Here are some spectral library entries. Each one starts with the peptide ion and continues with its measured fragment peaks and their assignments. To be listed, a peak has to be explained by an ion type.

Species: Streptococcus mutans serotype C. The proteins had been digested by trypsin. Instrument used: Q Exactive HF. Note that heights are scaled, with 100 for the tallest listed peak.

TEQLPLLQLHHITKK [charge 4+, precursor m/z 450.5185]
129.102:89 <y1-H2O>
130.086:28 <y1-NH3>
147.113:37 <y1>
183.149:35 <int(LP-CO)>
203.103:52 <a2>
211.144:28 <int(LP)>
214.155:34 <int(QL-CO)>
223.155:16 <int(LH-CO)>
230.150:24 <int(TK)>
231.098:43 <b2>
240.097:15 <int(EQ-H2O)>
242.150:44 <int(QL)>
251.150:32 <int(LH)>
258.108:12 <int(EQ)>
275.126:15 <int(HH)>
275.208:18 <y2>
324.229:9 <int(LPL)>
341.146:15 <b3-H2O>
355.236:9 <int(LLQ)>
359.156:100 <b3>
376.255:32 <y3>
382.230:17 <y6++>
388.209:18 <int(LHH)>
438.774:12 <y7++>
444.245:15 <a4>
452.290:10 <int(QLPL)>
454.230:12 <b4-H2O>
472.240:67 <b4>
480.293:12 <int(HITK)>
489.338:19 <y4>
493.798:21 <y8-H2O++>
494.294:39 <y8-NH3++>
501.294:8 <int(LHHI)>
502.805:14 <y8++>
541.298:9 <a5>
559.345:56 <y9++>
569.293:37 <b5>
615.887:17 <y10++>
626.398:37 <y5>
664.415:23 <y11++>
682.370:12 <b6>
763.457:33 <y6>
876.538:30 <y7>
1004.595:10 <y8>
Probability correct: 99%

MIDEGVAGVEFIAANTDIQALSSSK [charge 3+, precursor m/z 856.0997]
198.087:15 <int(NT-H2O)>
201.123:15 <int(LS)>
216.098:11 <int(NT)>
217.136:99 <a2>
228.134:13 <int(GVA)>
233.164:100 <int(FI-CO)>
234.143:28 <y2>
245.076:9 <int(DE)>
245.131:16 <b2>
261.159:36 <int(FI)>
277.117:11 <int(EF)>
302.097:17 <int(DEG)>
321.178:45 <y3>
357.176:13 <int(DIQ)>
360.157:16 <b3>
408.207:68 <y4>
521.297:17 <y5>
592.332:45 <y6>
645.286:16 <b6>
703.359:15 <y7-NH3>
720.385:32 <y7>
773.344:15 <b8>
833.466:36 <y8>
872.422:15 <b9>
948.488:45 <y9>
1001.455:62 <b10>
1049.535:47 <y10>
1146.561:35 <y11-NH3>
1148.533:38 <b11>
1163.590:71 <y11>
1217.593:35 <y12-NH3>
1234.628:52 <y12>
1287.646:15 <y13-H2O>
1288.636:44 <y13-NH3>
1305.657:74 <y13>
Probability correct: 90%